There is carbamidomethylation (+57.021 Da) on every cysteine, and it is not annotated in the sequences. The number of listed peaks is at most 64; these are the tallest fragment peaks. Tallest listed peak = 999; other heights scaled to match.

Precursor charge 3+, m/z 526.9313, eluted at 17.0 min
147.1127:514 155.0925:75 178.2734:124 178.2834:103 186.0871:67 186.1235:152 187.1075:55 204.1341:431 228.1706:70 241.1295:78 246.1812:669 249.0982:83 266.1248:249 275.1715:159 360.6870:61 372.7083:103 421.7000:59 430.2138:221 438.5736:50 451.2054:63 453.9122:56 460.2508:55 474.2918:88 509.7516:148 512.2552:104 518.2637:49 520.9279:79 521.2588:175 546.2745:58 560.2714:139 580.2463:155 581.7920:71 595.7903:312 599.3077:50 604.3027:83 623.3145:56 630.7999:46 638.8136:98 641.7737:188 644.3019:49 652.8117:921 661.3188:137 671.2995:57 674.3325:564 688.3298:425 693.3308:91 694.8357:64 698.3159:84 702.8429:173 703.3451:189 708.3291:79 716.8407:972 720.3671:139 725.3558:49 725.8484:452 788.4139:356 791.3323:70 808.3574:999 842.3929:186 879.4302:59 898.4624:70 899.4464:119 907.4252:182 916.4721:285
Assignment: TRAMRENPYANAGK
Confidence: very strong, 99%
Chemical formula: C65H107N23O21S | Calculated mass: 1577.7733 Da | Precursor error: -0.8 ppm | Intensity explained: 47% | Cleavages seen: 8 of 13 | Neutral mass: 1577.772 Da | Residues the ladder does not order: T1-R2, A3-N7
Annotated peaks:
- y1, 147.1127
- y2, 204.1341
- y3, 275.1715
- y5, 460.2508
- y6, 623.3145
- y7, 720.3671
- y7++, 360.6870
- y12++, 661.3188
- b7++, 430.2138
- b9++, 560.2714
- b10++, 595.7903
- b11++, 652.8117
- b12++, 688.3298
- b13++, 716.8407
- y2-H2O, 186.1235
- y2-NH3, 187.1075
- y7-NH3, 703.3451
- b2-NH3, 241.1295
- b5-NH3, 599.3077
- b7-NH3, 842.3929
- b7-NH3++, 421.7000
- b11-NH3++, 644.3019
- b13-NH3++, 708.3291
- parent-H2O+++, 520.9279
- parent-NH3+++, 521.2588
- int. AN, 186.0871
Probable co-eluting peptide: HQNAELDVK, 2+, precursor 527.27. Ions: y2 246.1812, b2 266.1248, b4 451.2054, y4 474.2918, b5 580.2463, b6 693.3308, y7 788.4139, b7 808.3574, b8 907.4252, y8 916.4721

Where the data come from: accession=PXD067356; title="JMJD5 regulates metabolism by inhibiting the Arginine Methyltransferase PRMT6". The study covers Homo sapiens and Mus musculus. Recorded for this sample: genotype: JMJD5 catalytically dead mutant. The proteins underwent trypsin digestion. Setup: Orbitrap Fusion Lumos, HCD.